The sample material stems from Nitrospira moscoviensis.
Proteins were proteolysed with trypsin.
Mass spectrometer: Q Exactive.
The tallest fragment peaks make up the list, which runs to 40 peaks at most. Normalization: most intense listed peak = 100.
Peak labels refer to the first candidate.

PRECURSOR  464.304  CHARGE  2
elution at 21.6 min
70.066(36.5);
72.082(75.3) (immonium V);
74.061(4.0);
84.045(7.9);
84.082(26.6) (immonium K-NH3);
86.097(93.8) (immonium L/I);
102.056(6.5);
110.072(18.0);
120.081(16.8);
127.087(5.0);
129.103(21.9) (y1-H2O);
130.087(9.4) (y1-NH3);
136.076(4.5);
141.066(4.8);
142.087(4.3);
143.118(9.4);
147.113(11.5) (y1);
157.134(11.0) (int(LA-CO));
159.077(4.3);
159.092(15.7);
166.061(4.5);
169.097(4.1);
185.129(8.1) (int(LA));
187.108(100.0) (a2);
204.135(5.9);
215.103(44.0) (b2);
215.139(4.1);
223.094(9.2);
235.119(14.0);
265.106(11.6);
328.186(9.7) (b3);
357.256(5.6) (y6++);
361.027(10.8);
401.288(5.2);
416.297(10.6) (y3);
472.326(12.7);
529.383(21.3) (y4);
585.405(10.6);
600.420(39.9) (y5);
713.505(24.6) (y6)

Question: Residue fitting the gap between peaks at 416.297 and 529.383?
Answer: The spacing of 113.086 matches leucine or isoleucine (L/I), whose residue mass is 113.084.

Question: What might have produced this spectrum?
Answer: {"DVLALIRK": "confident, 98%"}

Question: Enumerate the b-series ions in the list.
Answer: b2 and b3.

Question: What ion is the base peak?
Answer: The ion a2 accounts for m/z 187.108: the first 2 residues (DV), charge 1+, minus CO.